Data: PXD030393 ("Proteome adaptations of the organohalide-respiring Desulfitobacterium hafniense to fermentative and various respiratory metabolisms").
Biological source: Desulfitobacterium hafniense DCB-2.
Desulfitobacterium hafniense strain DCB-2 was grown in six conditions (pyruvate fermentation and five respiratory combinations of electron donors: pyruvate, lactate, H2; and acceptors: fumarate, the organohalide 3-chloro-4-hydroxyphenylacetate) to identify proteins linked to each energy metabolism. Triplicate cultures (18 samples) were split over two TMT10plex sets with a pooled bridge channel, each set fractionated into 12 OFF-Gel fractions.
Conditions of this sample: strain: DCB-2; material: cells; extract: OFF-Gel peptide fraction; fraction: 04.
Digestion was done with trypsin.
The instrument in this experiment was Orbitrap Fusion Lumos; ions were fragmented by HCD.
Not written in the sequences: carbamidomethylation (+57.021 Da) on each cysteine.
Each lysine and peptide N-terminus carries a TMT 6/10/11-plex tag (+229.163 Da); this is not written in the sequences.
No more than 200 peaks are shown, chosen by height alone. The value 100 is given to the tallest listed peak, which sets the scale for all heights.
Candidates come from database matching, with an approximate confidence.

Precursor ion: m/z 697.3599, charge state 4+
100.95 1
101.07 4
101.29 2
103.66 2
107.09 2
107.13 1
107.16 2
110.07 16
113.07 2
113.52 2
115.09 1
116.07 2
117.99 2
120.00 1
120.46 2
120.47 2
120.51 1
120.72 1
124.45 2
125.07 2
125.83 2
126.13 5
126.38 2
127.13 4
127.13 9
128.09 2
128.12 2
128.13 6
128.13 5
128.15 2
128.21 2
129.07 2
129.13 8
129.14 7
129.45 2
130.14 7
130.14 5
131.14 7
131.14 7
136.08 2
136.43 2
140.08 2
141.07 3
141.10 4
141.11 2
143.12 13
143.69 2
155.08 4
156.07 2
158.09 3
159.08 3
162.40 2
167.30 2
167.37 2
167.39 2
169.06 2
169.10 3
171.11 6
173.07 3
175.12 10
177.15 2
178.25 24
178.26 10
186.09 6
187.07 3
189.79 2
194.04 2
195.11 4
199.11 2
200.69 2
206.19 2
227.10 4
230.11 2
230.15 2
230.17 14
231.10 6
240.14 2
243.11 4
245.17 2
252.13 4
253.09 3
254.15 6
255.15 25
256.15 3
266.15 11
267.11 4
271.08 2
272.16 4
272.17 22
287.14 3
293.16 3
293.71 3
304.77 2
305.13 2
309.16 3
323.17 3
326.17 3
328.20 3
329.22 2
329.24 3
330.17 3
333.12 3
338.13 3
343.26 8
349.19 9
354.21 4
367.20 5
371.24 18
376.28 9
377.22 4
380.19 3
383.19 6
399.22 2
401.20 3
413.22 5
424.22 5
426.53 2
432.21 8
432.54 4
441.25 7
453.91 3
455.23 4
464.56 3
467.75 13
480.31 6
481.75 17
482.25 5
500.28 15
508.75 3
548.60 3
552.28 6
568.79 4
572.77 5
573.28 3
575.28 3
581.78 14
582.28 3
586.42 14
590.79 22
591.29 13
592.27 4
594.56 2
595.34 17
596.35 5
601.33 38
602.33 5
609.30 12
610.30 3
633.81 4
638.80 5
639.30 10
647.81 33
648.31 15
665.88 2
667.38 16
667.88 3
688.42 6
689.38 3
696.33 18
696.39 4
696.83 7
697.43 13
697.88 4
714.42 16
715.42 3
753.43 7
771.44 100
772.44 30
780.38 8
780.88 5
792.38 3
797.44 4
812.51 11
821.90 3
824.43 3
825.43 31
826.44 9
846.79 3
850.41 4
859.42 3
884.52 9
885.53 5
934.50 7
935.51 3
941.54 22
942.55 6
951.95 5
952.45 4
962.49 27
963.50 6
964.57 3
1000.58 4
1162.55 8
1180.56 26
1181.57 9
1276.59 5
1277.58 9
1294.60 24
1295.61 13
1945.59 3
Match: IHDTEHW(diox)NPPATGQGIGLTEVPR 90%
Modified residues: dioxidation on W7 | Cleavages seen: 19 of 22 | Source protein: Hydrogen:quinone oxidoreductase (Dhaf_2742, B8FWF6) | Position in protein: 408-430 | Protein's organism: Desulfitobacterium hafniense | Precursor neutral mass: 2785.410 Da | Order not shown by the fragments: T4-E5, P10-A11, T12-G13
Annotated peaks: 771.44 (y(7)), 601.33 (y(5)), 647.81 (b(8)²⁺), 825.43 (b(5)), 772.44 (y(7) iso1), 962.49 (b(6)), 1180.56 (b(7)), 255.15 (y(2)-NH3), 1294.60 (b(8)), 590.79 (b(7)²⁺), 941.54 (y(9)), 272.17 (y(2)), 371.24 (y(3)), 595.34 (b(3)), 481.75 (b(6)²⁺), 110.07 (immonium H), 714.42 (y(6)), 500.28 (y(4)), 648.31 (b(8)²⁺ iso1), 230.17 (whole tag), 581.78 (b(7)-H2O²⁺), 591.29 (b(7)²⁺ iso1), 1295.61 (b(8) iso1), 143.12 (internal GI-CO), 266.15 (internal PPA), 175.12 (y(1)), 639.30 (b(8)-NH3²⁺), 127.13 (reporter), 884.52 (y(8)), 1181.57 (b(7) iso1), 1277.58 (b(8)-NH3), 826.44 (b(5) iso1), 1162.55 (b(7)-H2O), 343.26 (b(1)), 780.38 (b(11)²⁺), 432.21 (b(8)³⁺), 129.13 (reporter), 130.14 (reporter), 934.50 (a(6)), 753.43 (y(7)-H2O), 131.14 (reporter), 129.14 (reporter), 131.14 (reporter), 942.55 (y(9) iso1), 128.13 (reporter), 186.09 (internal GQ), 963.50 (b(6) iso1), 480.31 (b(2)), 171.11 (internal GI), 552.28 (internal PPATGQ), 254.15 (internal GLT-H2O), 231.10 (internal TE), 885.53 (y(8) iso1), 638.80 (b(8)-H2O²⁺), 951.95 (b(15)²⁺), 128.13 (reporter), 1276.59 (b(8)-H2O), 602.33 (y(5) iso1), 596.35 (b(3) iso1), 126.13 (reporter), 367.20 (internal PPAT), 424.22 (internal PPATG), 130.14 (reporter), 413.22 (b(5)²⁺), 482.25 (b(6)²⁺ iso1), 780.88 (b(11)²⁺ iso1), 432.54 (b(8)³⁺ iso1), 141.10 (internal PA-CO), 101.07 (immonium Q), 797.44 (a(5)), 127.13 (reporter), 195.11 (internal PP), 952.45 (b(15)²⁺ iso1), 267.11 (internal EH), 377.22 (y(7)-H2O²⁺), 354.21 (y(3)-NH3), 850.41 (b(13)-H2O²⁺), 272.16 (internal GLT), 243.11 (internal GQG), 455.23 (internal PATGQ), 464.56 (b(9)³⁺), 309.16 (internal NPP), 715.42 (y(6) iso1), 859.42 (b(13)²⁺), 333.12 (internal W(diox)N), 380.19 (internal NPPA), 821.90 (b(12)-H2O²⁺), 253.09 (internal HD), 401.20 (internal GLTE), 287.14 (internal TGQ), 159.08 (internal TG), 141.07 (internal TG-H2O), 158.09 (y(1)-NH3), 169.10 (internal PA), 256.15 (y(2)-NH3 iso1), 330.17 (internal TEV), 689.38 (y(14)-H2O²⁺), 582.28 (b(7)-H2O²⁺ iso1), 326.17 (internal EVP), 230.11 (internal ATG)